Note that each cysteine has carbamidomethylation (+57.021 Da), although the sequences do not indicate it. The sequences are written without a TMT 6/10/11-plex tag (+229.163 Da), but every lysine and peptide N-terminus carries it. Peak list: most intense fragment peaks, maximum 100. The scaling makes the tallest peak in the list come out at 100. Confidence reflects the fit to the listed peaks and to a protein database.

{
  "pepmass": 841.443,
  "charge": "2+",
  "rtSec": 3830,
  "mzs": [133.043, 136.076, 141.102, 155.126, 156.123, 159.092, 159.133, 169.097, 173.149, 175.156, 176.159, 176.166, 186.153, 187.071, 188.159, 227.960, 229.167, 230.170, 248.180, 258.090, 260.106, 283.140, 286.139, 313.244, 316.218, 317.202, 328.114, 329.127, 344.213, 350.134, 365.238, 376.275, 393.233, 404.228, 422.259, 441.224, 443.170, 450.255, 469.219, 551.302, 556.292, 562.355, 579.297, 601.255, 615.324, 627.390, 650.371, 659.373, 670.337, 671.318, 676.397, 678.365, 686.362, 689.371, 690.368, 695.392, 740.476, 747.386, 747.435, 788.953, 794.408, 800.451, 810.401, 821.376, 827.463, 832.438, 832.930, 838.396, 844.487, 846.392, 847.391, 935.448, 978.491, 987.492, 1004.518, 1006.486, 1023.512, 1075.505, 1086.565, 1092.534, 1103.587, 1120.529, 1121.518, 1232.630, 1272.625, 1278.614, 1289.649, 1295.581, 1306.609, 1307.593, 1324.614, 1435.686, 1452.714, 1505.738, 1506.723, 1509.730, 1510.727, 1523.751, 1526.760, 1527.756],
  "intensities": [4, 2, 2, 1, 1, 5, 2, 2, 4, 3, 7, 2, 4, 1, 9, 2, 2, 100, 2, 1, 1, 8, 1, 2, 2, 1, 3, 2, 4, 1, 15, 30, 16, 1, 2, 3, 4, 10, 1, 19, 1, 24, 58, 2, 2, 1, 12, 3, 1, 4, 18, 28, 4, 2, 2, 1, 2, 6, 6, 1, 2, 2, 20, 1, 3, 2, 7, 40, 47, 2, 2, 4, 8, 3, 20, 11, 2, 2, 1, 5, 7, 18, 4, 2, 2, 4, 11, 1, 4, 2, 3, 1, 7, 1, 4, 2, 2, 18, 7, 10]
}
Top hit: YGEVCPANWK (secure, 99%)
Mods: only the fixed ones
Formula: C71[13C]8H118N16[15N]2O20S
Theoretical neutral mass: 1680.8700 Da
Matched intensity: 79%
Backbone bonds with an ion: 9 of 9
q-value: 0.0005
Neutral mass: 1680.871 Da
Stretches of unproven order: none
Labelled peaks: 133.043 -> imm C(cam); 136.076 -> imm Y; 141.102 -> int. PA-CO; 159.092 -> imm W; 169.097 -> int. PA; 187.071 -> int. GE; 230.170 -> whole tag; 258.090 -> int. CP; 260.106 -> int. VC; 283.140 -> int. PAN; 286.139 -> int. GEV; 329.127 -> int. CPA; 365.238 -> a1; 376.275 -> y1; 393.233 -> b1; 422.259 -> a2; 443.170 -> int. CPAN; 450.255 -> b2; 469.219 -> int. PANW; 551.302 -> a3; 562.355 -> y2; 579.297 -> b3; 650.371 -> a4; 659.373 -> y3-NH3; 676.397 -> y3; 678.365 -> b4; 747.435 -> y4; 810.401 -> a5; 827.463 -> y5-NH3; 832.438 -> precursor-H2O++; 832.930 -> precursor-NH3++; 838.396 -> b5; 844.487 -> y5; 935.448 -> b6; 978.491 -> a7; 987.492 -> y6-NH3; 1004.518 -> y6; 1006.486 -> b7; 1086.565 -> y7-NH3; 1092.534 -> a8; 1103.587 -> y7; 1120.529 -> b8; 1232.630 -> y8; 1272.625 -> y9-NH3; 1278.614 -> a9; 1289.649 -> y9; 1306.609 -> b9

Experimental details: The sample comes from Drosophila melanogaster. The sample: material: embryos; time: 18-24 h after egg laying; extract: anti-HA immunoprecipitation; mixed conditions: BRWD3-HA IP and Oregon-R control IP, 3 replicates each. The peptides result from digestion with trypsin. The mass spectrometer used was Orbitrap Fusion, with HCD as the fragmentation method.